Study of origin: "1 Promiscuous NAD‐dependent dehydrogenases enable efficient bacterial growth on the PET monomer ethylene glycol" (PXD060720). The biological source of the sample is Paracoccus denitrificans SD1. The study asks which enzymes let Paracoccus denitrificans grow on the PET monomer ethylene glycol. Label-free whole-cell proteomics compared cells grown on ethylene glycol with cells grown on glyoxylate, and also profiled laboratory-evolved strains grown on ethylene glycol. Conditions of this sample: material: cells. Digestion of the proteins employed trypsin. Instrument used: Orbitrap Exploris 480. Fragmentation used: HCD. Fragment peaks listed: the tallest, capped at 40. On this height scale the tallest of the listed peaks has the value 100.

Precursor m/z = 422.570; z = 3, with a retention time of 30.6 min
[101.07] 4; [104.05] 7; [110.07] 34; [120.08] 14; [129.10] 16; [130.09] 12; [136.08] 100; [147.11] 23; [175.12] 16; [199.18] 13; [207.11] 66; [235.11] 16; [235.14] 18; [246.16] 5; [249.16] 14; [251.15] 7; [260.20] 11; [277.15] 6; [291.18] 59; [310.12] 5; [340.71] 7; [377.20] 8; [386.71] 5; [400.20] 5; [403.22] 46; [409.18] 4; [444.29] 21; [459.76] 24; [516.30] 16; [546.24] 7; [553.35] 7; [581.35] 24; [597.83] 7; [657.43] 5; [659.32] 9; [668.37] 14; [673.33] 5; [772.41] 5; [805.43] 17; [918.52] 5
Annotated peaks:
y1+ 147.11
y2+ 260.20
y5+ 553.35
y6+ 668.37
y7+ 805.43
y7++ 403.22
y8+ 918.52
y8++ 459.76
y9++ 516.30
y10++ 597.83
b2+ 235.11
y1-H2O+ 129.10
y1-NH3+ 130.09
a2+ 207.11
internal-YI-CO 249.16
internal-LH 251.15
internal-YI 277.15
internal-HDG 310.12
internal-DGHV 409.18
immonium H 110.07
immonium Y 136.08
Proposed peptide: AYILHDGHVLK
Probability correct: 99%
Competing matches: n/a
Molecular formula: C59H92N16O15
Calculated mass: 1264.6928 Da
Explained intensity: 66%
Backbone bonds with an ion: 8 of 10
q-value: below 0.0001
Protein: Lipopolysaccharide export system ATP-binding protein LptB (Pden_2605, A1B598)
Protein positions: 209-219
Protein's organism: Paracoccus denitrificans
Neutral mass: 1264.688 Da
Residues the ladder does not order: G7-V9